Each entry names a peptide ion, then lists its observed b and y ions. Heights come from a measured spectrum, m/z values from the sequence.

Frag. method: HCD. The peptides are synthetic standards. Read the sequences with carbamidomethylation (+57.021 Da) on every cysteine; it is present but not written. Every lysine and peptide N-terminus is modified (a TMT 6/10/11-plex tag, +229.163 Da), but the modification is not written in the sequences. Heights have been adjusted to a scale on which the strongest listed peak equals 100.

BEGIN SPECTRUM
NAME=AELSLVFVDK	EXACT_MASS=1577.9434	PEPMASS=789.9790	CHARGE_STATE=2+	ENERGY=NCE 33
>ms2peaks
301.207 (17) "b1"
376.276 (100) "y1"
430.250 (34) "b2"
491.303 (10) "y2"
543.334 (23) "b3"
630.366 (26) "b4"
737.440 (38) "y4"
743.450 (35) "b5"
836.508 (18) "y5"
842.518 (36) "b6"
949.592 (7) "y6"
989.587 (19) "b7"
1036.624 (17) "y7"
1088.655 (17) "b8"
1149.708 (6) "y8"
1203.682 (24) "b9"
1278.751 (8) "y9"
END SPECTRUM

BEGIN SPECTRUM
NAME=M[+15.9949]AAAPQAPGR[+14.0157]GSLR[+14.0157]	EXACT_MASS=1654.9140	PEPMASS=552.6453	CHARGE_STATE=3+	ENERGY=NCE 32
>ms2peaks
189.135 (100) "y1"
385.735 (25) "y7^2+"
446.272 (20) "y4"
519.280 (29) "b3"
533.809 (30) "y10^2+"
569.328 (20) "y11^2+"
590.317 (100) "b4"
604.847 (46) "y12^2+"
605.832 (21) "b10^2+"
640.365 (90) "y13^2+"
734.401 (46) "b13^2+"
886.465 (12) "b7"
END SPECTRUM

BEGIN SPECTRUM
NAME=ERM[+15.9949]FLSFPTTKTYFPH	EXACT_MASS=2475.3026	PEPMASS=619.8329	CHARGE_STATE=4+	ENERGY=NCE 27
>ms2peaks
156.077 (35) "y1"
253.130 (100) "y2"
400.198 (6) "y3"
578.805 (12) "b7^2+"
605.008 (18) "b11^3+"
638.690 (24) "b12^3+"
693.045 (47) "b13^3+"
742.067 (94) "b14^3+"
774.418 (6) "b15^3+"
END SPECTRUM

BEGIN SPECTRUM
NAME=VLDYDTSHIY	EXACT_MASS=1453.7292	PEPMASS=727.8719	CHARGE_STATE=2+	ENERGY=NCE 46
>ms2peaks
182.081 (2) "y1"
329.239 (44) "b1"
442.323 (21) "b2"
507.214 (1) "y8^2+"
557.350 (100) "b3"
720.413 (17) "b4"
835.440 (63) "b5"
936.488 (10) "b6"
1023.520 (4) "b7"
END SPECTRUM

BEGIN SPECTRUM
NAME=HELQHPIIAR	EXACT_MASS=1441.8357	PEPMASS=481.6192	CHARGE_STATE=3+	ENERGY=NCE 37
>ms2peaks
175.119 (24) "y1"
246.156 (5) "y2"
248.639 (7) "b2^2+"
285.192 (13) "y5^2+"
305.182 (5) "b3^2+"
353.722 (1) "y6^2+"
359.240 (20) "y3"
367.229 (20) "b1"
369.211 (7) "b4^2+"
437.740 (4) "b5^2+"
472.324 (19) "y4"
496.272 (43) "b2"
569.377 (100) "y5"
609.356 (38) "b3"
706.436 (12) "y6"
737.414 (51) "b4"
834.494 (2) "y7"
874.473 (4) "b5"
947.578 (2) "y8"
1076.621 (3) "y9"
END SPECTRUM

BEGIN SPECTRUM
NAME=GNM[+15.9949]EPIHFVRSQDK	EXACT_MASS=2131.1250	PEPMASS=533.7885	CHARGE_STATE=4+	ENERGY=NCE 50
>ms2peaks
287.192 (21) "b1"
376.276 (29) "y1"
401.235 (100) "b2"
415.902 (1) "y8^3+"
481.285 (5) "y6^2+"
491.303 (8) "y2"
548.270 (14) "b3"
554.819 (18) "y7^2+"
619.361 (4) "y3"
623.349 (10) "y8^2+"
677.313 (10) "b4"
679.891 (2) "y9^2+"
706.393 (11) "y4"
728.417 (2) "y10^2+"
887.449 (2) "b6"
END SPECTRUM